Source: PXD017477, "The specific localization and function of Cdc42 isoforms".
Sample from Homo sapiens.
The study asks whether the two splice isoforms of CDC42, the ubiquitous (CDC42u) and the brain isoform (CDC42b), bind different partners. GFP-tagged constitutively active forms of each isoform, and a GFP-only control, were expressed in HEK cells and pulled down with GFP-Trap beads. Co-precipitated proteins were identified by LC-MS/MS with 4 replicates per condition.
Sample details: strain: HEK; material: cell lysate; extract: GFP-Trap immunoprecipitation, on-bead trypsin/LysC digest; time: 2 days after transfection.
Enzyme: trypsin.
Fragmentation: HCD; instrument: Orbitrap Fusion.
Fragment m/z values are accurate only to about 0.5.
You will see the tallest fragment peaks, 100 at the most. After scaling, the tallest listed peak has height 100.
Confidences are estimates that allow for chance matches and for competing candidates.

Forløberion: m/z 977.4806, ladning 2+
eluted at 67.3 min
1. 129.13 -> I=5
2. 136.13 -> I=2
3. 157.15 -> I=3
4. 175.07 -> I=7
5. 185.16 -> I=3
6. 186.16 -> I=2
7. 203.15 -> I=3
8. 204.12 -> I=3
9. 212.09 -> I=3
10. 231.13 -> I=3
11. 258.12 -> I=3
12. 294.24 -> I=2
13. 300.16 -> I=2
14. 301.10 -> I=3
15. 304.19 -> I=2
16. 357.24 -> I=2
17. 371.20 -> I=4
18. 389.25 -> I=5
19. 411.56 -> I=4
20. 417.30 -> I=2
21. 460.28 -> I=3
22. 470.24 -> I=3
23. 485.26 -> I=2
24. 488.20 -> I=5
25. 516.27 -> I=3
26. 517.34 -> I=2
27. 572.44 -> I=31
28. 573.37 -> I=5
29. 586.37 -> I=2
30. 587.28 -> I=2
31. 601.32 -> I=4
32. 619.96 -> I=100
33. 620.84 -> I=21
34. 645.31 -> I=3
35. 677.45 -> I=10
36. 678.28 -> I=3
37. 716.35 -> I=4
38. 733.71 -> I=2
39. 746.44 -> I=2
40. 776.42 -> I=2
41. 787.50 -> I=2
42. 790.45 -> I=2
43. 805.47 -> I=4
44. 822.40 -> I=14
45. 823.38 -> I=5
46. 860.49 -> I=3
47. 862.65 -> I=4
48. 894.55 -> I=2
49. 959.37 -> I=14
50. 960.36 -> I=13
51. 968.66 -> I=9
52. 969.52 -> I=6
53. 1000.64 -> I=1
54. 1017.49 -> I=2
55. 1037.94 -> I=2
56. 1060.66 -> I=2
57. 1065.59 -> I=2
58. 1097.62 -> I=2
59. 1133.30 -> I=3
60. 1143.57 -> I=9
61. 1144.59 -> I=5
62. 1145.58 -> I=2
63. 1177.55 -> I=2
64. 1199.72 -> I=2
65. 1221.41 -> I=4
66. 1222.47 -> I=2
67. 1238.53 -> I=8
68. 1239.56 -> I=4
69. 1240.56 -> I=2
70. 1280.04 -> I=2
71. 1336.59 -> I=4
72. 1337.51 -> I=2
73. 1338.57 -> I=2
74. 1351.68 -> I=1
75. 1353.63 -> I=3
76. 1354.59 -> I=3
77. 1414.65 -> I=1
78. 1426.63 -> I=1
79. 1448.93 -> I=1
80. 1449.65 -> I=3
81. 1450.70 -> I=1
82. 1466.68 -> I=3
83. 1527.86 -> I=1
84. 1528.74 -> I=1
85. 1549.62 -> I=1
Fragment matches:
- y1-18, 157.15
- y1, 175.07
- a2, 203.15
- b2, 231.13
- b3-18, 300.16
- y2, 304.19
- b4-18, 371.20
- b4, 389.25
- b5-18, 470.24
- b5, 488.20
- b6, 601.32
- y10^2, 619.96
- y11^2, 677.45
- b7, 716.35
- y6-17, 805.47
- y6, 822.40
- y6 isotope, 823.38
- p-18^2, 968.66
- b10, 1017.49
- y10, 1238.53
- y10 isotope, 1239.56
- y11-17, 1336.59
- y11-17 isotope, 1337.51
- y11, 1353.63
- y11 isotope, 1354.59
- y12-17, 1449.65
- y12-17 isotope, 1450.70
Likeliest peptide: MVSAVLN(+0.98)GMLDQSFRER
Estimated confidence: almost certain, 99%
PTMs: deamidation on N7
Elemental formula: C82H136N24O27S2
Precursor error: +0.9 ppm
Matched intensity: 50%
Bonds covered: 9 of 16
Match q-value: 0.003
Neutral mass: 1952.947 Da
Residues the ladder does not order: M1-V2, S3-A4, G8-L10, Q12-R15